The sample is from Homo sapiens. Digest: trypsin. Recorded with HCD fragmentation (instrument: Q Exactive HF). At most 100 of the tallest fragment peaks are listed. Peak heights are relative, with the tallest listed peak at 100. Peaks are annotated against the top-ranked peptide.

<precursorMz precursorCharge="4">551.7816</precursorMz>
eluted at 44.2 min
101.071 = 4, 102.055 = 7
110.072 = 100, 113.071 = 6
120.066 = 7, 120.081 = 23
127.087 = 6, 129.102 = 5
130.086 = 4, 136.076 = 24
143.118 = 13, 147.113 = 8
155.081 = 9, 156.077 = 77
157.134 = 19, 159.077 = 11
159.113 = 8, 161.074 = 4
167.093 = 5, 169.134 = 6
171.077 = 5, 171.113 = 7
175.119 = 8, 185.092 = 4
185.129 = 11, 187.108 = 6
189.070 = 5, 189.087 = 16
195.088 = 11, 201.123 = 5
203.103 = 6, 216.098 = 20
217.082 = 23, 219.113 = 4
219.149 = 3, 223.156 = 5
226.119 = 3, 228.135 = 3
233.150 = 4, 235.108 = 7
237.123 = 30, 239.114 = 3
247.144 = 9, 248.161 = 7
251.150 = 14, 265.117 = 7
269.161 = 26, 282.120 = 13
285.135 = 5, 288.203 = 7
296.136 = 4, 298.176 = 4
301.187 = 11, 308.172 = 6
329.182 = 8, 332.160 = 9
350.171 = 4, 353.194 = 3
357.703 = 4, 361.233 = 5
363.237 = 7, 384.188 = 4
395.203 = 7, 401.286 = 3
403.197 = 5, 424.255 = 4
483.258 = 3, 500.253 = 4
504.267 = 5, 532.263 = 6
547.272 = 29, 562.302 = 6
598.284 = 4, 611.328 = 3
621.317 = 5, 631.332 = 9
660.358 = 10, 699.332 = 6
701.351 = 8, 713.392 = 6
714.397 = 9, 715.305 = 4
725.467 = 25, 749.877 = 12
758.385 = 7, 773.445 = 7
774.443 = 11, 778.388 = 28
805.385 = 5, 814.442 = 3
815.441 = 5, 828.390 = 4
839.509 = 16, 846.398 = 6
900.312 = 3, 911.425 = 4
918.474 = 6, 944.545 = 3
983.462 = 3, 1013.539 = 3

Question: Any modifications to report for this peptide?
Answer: No, nothing to report.

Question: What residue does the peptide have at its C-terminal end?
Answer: That is histidine (H).

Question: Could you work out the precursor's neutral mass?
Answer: Taking the proton mass 1.00728 off the m/z and then multiplying by 4 gives 2203.097 Da.

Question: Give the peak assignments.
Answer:
m/z 156.077: y(1)
m/z 269.161: y(2)
m/z 384.188: y(3)
m/z 483.258: y(4)
m/z 598.284: y(5)
m/z 699.332: y(6)
m/z 350.171: y(6)^2
m/z 846.398: y(7)
m/z 983.462: y(8)
m/z 187.108: b(2)
m/z 631.332: b(6)
m/z 611.328: b(12)^2
m/z 251.150: y(2)-18
m/z 828.390: y(7)-18
m/z 778.388: y(14)-18^2
m/z 226.119: b(3)-18
m/z 504.267: b(10)-18^2
m/z 159.113: a(2)
m/z 282.120: int(SGH)
m/z 296.136: int(GHT)
m/z 298.176: int(TPV)
m/z 308.172: int(GHL)
m/z 395.203: int(SGHL)
m/z 110.072: immonium H
m/z 120.081: immonium F

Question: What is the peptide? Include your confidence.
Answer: VSGHLHVGHTPVHFTDVDLH (very high)

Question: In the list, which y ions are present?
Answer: y1, y2, y3, y4, y5, y6, y7 and y8.

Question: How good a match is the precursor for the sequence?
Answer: Compared with the calculated m/z (551.7803), the error amounts to +2.3 ppm.